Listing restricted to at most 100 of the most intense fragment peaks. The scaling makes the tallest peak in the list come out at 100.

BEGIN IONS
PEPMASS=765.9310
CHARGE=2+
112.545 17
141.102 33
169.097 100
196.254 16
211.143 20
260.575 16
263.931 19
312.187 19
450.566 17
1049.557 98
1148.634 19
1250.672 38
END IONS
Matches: {"APITVANFVTLAEGK": "possible, 60%", "something unlisted": "possible, 40%"}
Observed mass: 1529.847 Da
Fragment ions:
141.102 → a2
169.097 → b2
211.143 → PI internal
1049.557 → y10
1148.634 → y11

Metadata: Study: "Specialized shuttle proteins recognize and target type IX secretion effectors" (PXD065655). Material from Flavobacterium johnsoniae was analysed. Sample conditions: strain: CJ1827 (streptomycin-resistant derivative of ATCC 17061); material: cell lysate; medium: Casitone Yeast Extract (CYE); extract: anti-GFP co-immunoprecipitation after DSSO cross-linking. The peptides come from proteins digested with trypsin. Instrument: Q Exactive Plus. Fragments with a clear isotope pattern were recalculated as singly charged ions.